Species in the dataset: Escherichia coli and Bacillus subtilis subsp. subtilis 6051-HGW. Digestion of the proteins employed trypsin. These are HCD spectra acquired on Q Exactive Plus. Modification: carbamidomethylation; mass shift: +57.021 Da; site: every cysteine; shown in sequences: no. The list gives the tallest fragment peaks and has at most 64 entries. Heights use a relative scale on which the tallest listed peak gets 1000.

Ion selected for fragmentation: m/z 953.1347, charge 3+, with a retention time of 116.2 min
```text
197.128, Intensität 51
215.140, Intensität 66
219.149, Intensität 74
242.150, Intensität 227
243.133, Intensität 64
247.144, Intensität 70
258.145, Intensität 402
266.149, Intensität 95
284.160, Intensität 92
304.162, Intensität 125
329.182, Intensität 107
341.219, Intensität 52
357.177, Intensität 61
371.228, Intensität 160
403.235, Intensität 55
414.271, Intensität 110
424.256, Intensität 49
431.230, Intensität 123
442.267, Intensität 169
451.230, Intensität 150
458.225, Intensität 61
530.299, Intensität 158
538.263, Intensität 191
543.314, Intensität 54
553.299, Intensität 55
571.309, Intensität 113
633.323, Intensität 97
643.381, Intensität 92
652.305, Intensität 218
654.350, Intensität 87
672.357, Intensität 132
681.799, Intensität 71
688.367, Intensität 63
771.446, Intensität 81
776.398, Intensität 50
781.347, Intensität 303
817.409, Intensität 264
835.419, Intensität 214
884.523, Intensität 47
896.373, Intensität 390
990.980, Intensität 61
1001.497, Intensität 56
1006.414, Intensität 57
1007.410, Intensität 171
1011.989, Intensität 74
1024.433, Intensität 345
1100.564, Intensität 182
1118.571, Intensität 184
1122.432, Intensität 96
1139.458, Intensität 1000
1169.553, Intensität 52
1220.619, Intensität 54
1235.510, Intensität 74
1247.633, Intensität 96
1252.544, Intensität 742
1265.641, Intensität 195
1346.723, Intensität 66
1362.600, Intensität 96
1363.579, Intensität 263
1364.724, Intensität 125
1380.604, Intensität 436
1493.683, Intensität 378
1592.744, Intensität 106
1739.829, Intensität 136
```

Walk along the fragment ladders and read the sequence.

Precursor at m/z 953.1347 and 3+, hence neutral mass 2856.382 Da.

From a start of water plus a proton (19.018), the y ions read from the C-terminal end:
y2 304.162: +285.144 = a gap, perhaps E + R, or V + W
y3 451.230: +147.068 = F
y4 538.263: +87.033 = S
y5 652.305: +114.042 = N
y6 781.347: +129.042 = E
y7 896.373: +115.026 = D
y8 1024.433: +128.060 = Q
y9 1139.458: +115.025 = D
y10 1252.544: +113.086 = L/I
y11 1380.604: +128.060 = Q
y12 1493.683: +113.079 = L/I
y13 1592.744: +99.061 = V
y14 1739.829: +147.085 = F
Gap between the last y ion and the whole peptide (MH+): 1117.56 = an open gap

In the b series, reading runs from the N-terminus and begins at a proton (1.007):
b(n) 258.145: +257.138 = a gap, perhaps E + K, or R + T
b(n) 371.228: +113.083 = L/I
b(n) 442.267: +71.039 = A
b(n) 571.309: +129.042 = E
b(n) 672.357: +101.048 = T
b(n) 835.419: +163.062 = Y
b(n) 1118.571: +283.152 = a gap, perhaps P + W
b(n) 1265.641: +147.070 = F

These singly charged ions give only part of the sequence: [257.138]LAETY[283.152]FVLQLDQDENSF[285.144]. I and L are not distinguished.

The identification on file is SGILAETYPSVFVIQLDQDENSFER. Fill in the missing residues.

SGI accounts for the 257.138 gap (calc. 257.138).
PSV accounts for the 283.152 gap (calc. 283.153).
ER accounts for the 285.144 gap (calc. 285.144).
Total: 2856.382 Da calculated, 2856.382 Da from the precursor.

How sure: 0.99
Peak annotations: 1139.458 y(9) | 1252.544 y(10) | 1380.604 y(11) | 258.145 b(3) | 896.373 y(7) | 1493.683 y(12) | 1024.433 y(8) | 781.347 y(6) | 817.409 b(8)-H2O | 1363.579 y(11)-NH3 | 242.150 internal IQ | 652.305 y(5) | 835.419 b(8) | 1265.641 b(12) | 538.263 y(4) | 1118.571 b(11) | 1100.564 b(11)-H2O | 1007.410 y(8)-NH3 | 442.267 b(5) | 371.228 b(4) | 530.299 internal PSVFV | 451.230 y(3) | 1739.829 y(14) | 672.357 b(7) | 304.162 y(2) | 431.230 internal PSVF | 571.309 b(6) | 414.271 a(5) | 1592.744 y(13) | 1247.633 b(12)-H2O | 1122.432 y(9)-NH3 | 1362.600 y(11)-H2O | 266.149 internal PSV-H2O | 643.381 internal PSVFVI | 284.160 internal PSV | 654.350 b(7)-H2O | 219.149 internal VF-CO | 1235.510 y(10)-NH3 | 1011.989 y(17)++ | 681.799 y(11)-H2O++ | 247.144 internal VF | 357.177 internal QLD | 1006.414 y(8)-H2O | 1001.497 b(10)-H2O | 553.299 b(6)-H2O | 543.314 a(6) | 341.219 internal VIQ | 424.256 b(5)-H2O